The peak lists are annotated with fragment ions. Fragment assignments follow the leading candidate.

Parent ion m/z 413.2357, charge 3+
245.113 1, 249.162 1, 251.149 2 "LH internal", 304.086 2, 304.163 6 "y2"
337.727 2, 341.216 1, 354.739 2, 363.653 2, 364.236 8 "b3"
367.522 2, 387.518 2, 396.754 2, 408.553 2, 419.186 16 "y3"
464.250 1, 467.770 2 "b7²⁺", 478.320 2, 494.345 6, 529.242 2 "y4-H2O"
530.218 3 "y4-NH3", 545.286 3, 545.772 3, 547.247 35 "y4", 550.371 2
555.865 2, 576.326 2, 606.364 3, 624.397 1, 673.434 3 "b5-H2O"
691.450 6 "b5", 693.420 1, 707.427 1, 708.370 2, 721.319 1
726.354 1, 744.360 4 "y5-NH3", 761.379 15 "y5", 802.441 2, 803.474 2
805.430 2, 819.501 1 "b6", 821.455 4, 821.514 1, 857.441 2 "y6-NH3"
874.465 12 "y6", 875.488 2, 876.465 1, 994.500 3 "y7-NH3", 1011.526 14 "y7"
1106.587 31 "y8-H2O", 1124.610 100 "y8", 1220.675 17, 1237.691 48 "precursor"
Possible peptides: {"ILHIK(+86.04)QDER": "90%"}
Intensity explained: 79% | Backbone bonds with an ion: 7 of 8 | Precursor neutral mass: 1236.685 Da | Order not fixed by the main ion series: E8-R9

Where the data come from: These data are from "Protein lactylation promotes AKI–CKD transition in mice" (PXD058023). The biological material was derived from Mus musculus. Recorded for this sample: material: kidney. Proteolysis was carried out with trypsin. Acquired on timsTOF Pro. Where isotope peaks gave a fragment's charge, it was converted to its singly charged m/z.